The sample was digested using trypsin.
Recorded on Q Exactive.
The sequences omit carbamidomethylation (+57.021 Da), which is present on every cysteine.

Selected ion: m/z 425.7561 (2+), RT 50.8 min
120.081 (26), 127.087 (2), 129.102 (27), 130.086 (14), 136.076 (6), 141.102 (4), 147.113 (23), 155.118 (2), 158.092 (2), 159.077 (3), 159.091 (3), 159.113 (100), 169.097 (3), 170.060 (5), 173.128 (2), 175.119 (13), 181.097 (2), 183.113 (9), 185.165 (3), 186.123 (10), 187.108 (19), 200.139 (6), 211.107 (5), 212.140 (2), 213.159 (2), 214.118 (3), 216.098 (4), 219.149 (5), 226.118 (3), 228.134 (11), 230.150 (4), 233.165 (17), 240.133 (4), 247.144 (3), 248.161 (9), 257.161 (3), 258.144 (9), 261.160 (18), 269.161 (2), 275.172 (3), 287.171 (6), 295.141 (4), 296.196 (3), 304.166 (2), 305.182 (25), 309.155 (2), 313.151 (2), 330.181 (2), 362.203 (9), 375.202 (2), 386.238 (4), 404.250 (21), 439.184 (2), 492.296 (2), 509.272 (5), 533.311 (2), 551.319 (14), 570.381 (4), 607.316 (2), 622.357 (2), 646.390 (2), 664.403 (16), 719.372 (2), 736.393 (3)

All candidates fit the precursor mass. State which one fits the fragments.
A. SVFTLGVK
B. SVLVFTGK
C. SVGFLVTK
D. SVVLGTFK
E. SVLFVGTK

Answer: E

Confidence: 0.99
Peaks accounted for: 159.113: a2, 129.102: y1-H2O, 120.081: imm(F), 305.182: y3, 147.113: y1, 404.250: y4, 187.108: b2, 261.160: LF internal, 233.165: LF-CO internal, 664.403: y6, 551.319: y5, 130.086: y1-NH3, 258.144: VGT internal, 248.161: y2, 287.171: y3-H2O, 219.149: FV-CO internal, 240.133: VGT-H2O internal, 230.150: y2-H2O, 386.238: y4-H2O, 247.144: FV internal, 185.165: VL-CO internal, 169.097: b2-H2O, 159.077: GT internal, 213.159: VL internal, 304.166: FVG internal, 646.390: y6-H2O, 533.311: y5-H2O